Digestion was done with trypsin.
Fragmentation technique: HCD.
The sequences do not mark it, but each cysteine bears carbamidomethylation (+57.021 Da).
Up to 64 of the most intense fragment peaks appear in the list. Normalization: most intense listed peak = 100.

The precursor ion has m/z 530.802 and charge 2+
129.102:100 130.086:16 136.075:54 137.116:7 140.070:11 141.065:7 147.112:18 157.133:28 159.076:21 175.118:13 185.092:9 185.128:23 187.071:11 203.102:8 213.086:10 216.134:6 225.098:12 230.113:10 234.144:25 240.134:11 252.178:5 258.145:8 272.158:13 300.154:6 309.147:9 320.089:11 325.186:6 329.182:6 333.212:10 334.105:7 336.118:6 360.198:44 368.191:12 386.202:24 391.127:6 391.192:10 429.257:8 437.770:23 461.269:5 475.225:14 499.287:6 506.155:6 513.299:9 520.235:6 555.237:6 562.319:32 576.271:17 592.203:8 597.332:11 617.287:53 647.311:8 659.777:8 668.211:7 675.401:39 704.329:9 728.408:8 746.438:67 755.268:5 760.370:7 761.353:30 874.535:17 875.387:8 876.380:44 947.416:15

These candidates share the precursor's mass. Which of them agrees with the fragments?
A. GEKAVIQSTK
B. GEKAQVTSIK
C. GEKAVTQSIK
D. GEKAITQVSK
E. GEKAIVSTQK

Option D: GEKAITQVSK. Matched b and y ion counts: 7 for A, 7 for B, 7 for C, 12 for D and 9 for E.

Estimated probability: 99%
Matched peaks:
- y(1), 147.112
- y(2), 234.144
- y(3), 333.212
- y(4), 461.269
- y(5), 562.319
- y(6), 675.401
- y(7), 746.438
- y(8), 874.535
- y(8)²⁺, 437.770
- b(2), 187.071
- b(4), 386.202
- b(5), 499.287
- y(1)-H2O, 129.102
- y(1)-NH3, 130.086
- y(2)-H2O, 216.134
- y(8)-NH3²⁺, 429.257
- b(4)-H2O, 368.191
- a(2), 159.076
- int EKA, 329.182